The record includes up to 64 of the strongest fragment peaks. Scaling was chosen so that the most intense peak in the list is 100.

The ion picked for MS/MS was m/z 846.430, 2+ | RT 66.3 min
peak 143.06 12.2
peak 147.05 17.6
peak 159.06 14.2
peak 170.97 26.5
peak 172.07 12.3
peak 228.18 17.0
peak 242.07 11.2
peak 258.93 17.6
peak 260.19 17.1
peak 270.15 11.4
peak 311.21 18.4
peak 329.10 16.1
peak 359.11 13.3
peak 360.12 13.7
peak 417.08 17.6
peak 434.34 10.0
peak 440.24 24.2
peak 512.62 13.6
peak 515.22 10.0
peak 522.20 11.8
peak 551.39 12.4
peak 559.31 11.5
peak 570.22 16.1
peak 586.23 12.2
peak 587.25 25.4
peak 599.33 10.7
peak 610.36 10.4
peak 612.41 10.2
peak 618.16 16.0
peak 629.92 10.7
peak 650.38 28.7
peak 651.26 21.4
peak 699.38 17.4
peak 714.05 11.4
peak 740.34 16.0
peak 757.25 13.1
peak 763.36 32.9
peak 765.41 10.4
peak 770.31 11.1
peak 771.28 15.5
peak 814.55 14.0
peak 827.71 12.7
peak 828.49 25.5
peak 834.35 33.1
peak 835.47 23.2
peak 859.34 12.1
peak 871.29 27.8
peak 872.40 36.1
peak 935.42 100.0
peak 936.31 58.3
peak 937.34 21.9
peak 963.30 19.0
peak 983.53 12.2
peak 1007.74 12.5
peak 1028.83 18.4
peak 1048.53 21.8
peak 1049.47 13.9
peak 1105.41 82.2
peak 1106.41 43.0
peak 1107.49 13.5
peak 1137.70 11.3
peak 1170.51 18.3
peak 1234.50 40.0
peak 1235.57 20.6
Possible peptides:
- VAGTEEGITAIQM[+15.9949]DIK (secure, 99%)
Modifications: oxidation on M13; Formula: C71H122N18O27S; Calculated monoisotopic mass: 1690.8448 Da; Matched intensity: 52%; Protein's organism: Filifactor alocis; Observed mass: 1690.845 Da
Annotated peaks: {"a2": 143.06, "y1": 147.05, "b2": 170.97, "b3": 228.18, "y2-H2O": 242.07, "y2": 260.19, "b4": 329.10, "b5-H2O": 440.24, "y4": 522.20, "b6": 587.25, "y5": 650.38, "b8": 757.25, "y6": 763.36, "y7": 834.35, "y8": 935.42, "y8 isotope": 936.31, "y9": 1048.53, "y9 isotope": 1049.47, "y10": 1105.41, "y10 isotope": 1106.41, "b12": 1170.51, "y11": 1234.50, "y11 isotope": 1235.57}

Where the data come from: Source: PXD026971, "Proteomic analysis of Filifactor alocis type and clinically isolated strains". The sample material stems from Filifactor alocis. The sample: material: cells; medium: fastidious anaerobe agar; time: 3 days; extract: tryptic digest (PreOmics iST). Enzyme used for proteolysis: trypsin. Tandem mass spectra were obtained on Orbitrap Fusion by means of HCD fragmentation. Fragment masses are of low resolution, good to about 0.5 m/z.